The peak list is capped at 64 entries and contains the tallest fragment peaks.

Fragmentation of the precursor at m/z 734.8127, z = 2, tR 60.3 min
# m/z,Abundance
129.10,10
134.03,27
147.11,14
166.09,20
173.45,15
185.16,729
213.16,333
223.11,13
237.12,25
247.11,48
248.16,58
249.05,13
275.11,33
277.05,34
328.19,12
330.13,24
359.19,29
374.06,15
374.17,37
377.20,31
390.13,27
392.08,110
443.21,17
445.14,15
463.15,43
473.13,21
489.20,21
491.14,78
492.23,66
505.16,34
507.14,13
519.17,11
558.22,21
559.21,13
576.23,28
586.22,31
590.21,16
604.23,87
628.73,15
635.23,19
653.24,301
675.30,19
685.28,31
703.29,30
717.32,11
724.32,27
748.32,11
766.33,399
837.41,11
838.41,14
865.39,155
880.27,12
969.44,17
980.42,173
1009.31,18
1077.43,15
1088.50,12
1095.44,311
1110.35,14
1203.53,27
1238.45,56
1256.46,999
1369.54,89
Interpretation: VLC[+58.0055]DDVIC[+58.0055]DETK - 99%
Mods: carboxymethylation on C3 and carboxymethylation on C8
Elemental formula: C59H97N13O26S2
Share of listed intensity explained: 92%
Taxon: Homo sapiens
Precursor neutral mass: 1467.611 Da
Order not fixed by the main ion series: none
Labelled peaks: 147.11 y1 +K | 248.16 y2 +T | 377.20 y3 +E | 492.23 y4 +D | 653.24 y5 +C[+58.0055] | 766.33 y6 +I | 865.39 y7 +V | 980.42 y8 +D | 1095.44 y9 +D | 1256.46 y10 +C[+58.0055] | 628.73 y10²⁺ | 1369.54 y11 +L | 685.28 y11²⁺ | 213.16 b2 +VL | 374.17 b3 +C[+58.0055] | 489.20 b4 +D | 604.23 b5 +D | 703.29 b6 +V | 129.10 y1-H2O | 359.19 y3-H2O | 635.23 y5-H2O | 748.32 y6-H2O | 1077.43 y9-H2O | 1238.45 y10-H2O | 586.22 b5-H2O | 185.16 a2 | 576.23 a5 | 675.30 a6 | 247.11 internal LC[+58.0055]-CO | 249.05 internal C[+58.0055]D-CO | 275.11 internal LC[+58.0055] | 277.05 internal C[+58.0055]D | 328.19 internal DVI | 330.13 internal DDV | 390.13 internal LC[+58.0055]D | 392.08 internal C[+58.0055]DD | 443.21 internal DDVI | 491.14 internal C[+58.0055]DDV | 505.16 internal LC[+58.0055]DD | 507.14 internal C[+58.0055]DET | 519.17 internal IC[+58.0055]DE

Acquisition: Sample from Homo sapiens. Sample details: strain: adipose-derived mesenchymal stromal cells; material: conditioned medium; treatment: none (resting); extract: proteins retained on 3 kDa filter. Proteins were cut into peptides with trypsin. Analysis was carried out on Orbitrap Fusion.